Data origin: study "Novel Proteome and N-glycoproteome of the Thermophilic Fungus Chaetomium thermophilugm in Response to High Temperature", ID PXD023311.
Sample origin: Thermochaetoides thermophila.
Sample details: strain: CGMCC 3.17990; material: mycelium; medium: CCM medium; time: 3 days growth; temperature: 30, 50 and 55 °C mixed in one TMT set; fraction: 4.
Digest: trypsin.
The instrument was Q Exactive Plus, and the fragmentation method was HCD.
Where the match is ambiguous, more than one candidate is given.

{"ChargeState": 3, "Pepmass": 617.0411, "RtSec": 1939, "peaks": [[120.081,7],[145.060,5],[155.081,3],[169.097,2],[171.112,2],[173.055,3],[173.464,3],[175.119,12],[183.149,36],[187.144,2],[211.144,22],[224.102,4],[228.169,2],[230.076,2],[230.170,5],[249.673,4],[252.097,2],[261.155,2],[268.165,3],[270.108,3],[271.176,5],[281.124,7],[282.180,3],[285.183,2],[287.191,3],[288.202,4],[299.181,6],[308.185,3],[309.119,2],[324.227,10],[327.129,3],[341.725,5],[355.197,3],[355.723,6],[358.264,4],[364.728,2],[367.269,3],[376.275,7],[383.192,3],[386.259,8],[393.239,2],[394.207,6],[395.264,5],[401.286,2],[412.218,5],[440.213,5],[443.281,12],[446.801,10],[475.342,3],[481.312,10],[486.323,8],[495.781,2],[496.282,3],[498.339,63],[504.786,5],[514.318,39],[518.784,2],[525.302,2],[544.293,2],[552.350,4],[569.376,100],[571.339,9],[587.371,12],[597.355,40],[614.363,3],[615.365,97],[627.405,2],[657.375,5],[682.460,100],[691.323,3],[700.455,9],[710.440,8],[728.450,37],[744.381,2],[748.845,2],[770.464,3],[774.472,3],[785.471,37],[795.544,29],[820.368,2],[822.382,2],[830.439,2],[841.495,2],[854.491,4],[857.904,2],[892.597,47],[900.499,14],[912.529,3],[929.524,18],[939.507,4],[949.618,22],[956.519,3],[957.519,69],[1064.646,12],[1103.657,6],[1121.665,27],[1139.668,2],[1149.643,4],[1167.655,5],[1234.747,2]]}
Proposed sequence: (+229.16)-GVGATLGN(+0.98)GPLLAPILR
Estimated confidence: very high
Theoretical neutral mass: 1848.1036 Da
Share of listed intensity explained: 86%
Backbone bonds with an ion: 16 of 16
Source protein: Dolichyl-diphosphooligosaccharide--protein glycosyltransferase subunit WBP1 (CTHT_0008130, G0RZZ1)
Protein's organism: Chaetomium thermophilum
Precursor neutral mass: 1848.101 Da
Order taken from the database: none
Marked peaks:
ion	m/z
y_1	175.119
y_2	288.202
y_3	401.286
y_4	498.339
y_4^2	249.673
y_5	569.376
y_6	682.460
y_7	795.544
y_8	892.597
y_8^2	446.801
y_9	949.618
y_10	1064.646
y_11	1121.665
y_12	1234.747
b_1	287.191
b_2	386.259
b_3	443.281
b_4	514.318
b_5	615.365
b_6	728.450
b_7	785.471
b_8	900.499
b_9	957.519
b_11	1167.655
y_2-NH3	271.176
y_4-NH3	481.312
y_5-NH3	552.350
b_5-H2O	597.355
b_6-H2O	710.440
b_9-H2O	939.507
b_11-H2O	1149.643
a_2	358.264
a_4	486.323
a_5	587.371
a_6	700.455
a_9	929.524
GN(+0.98)-CO internal	145.060
GP internal	155.081
AP internal	169.097
LG internal	171.112
GN(+0.98) internal	173.055
PL-CO internal	183.149
PL internal	211.144
GN(+0.98)G internal	230.076
GPL internal	268.165
N(+0.98)GP internal	270.108
LAP internal	282.180
PLL internal	324.227
GN(+0.98)GP internal	327.129
N(+0.98)GPL internal	383.192
PLLA internal	395.264
tag ion	230.170